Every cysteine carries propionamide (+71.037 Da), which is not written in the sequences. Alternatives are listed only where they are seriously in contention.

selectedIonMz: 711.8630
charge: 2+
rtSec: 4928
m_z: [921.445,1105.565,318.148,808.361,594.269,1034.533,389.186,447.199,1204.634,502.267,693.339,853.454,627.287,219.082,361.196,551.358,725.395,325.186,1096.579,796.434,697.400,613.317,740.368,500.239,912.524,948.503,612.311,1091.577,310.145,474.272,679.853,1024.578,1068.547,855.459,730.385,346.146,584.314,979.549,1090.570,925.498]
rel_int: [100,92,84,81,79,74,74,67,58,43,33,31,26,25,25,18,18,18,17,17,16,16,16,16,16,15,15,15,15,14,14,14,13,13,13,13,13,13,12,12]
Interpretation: AM[Oxidation]VALIDVFHQY (prob. 99%)
Molecular formula: C66H99N15O18S
Calculated mass: 1421.7013 Da
Mass error: +7.1 ppm
Matched intensity: 73%
Bonds covered: 9 of 11
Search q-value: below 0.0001
Protein match: Protein S100-B (S100B, P04271)
Position in protein: 7-18
Protein's organism: Homo sapiens
Measured neutral mass: 1421.711 Da
Cleavage: one end was not made by the enzyme
Residues the ladder does not order: A1-M2, Q11-Y12
Fragment annotation: 921.445 (y7) | 1105.565 (y9) | 318.148 (b3) | 808.361 (y6) | 594.269 (y4) | 1034.533 (y8) | 389.186 (b4) | 447.199 (y3) | 1204.634 (y10) | 502.267 (b5) | 693.339 (y5) | 219.082 (b2) | 551.358 (b6-CH4SO) | 325.186 (b4-CH4SO) | 912.524 (b9-CH4SO) | 612.311 (b11-H2O(2+)) | 310.145 (y2) | 474.272 (a5) | 730.385 (b7)

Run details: Biological source: Homo sapiens. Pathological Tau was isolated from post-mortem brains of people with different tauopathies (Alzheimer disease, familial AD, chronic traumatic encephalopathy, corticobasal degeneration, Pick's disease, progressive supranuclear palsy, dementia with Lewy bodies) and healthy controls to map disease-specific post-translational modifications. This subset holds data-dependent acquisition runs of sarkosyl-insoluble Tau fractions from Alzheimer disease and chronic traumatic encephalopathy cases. Sample conditions: material: cerebral cortex; clinical group: chronic traumatic encephalopathy; extract: sarkosyl-insoluble fraction. The peptides result from digestion with trypsin. Spectrometer: timsTOF Pro.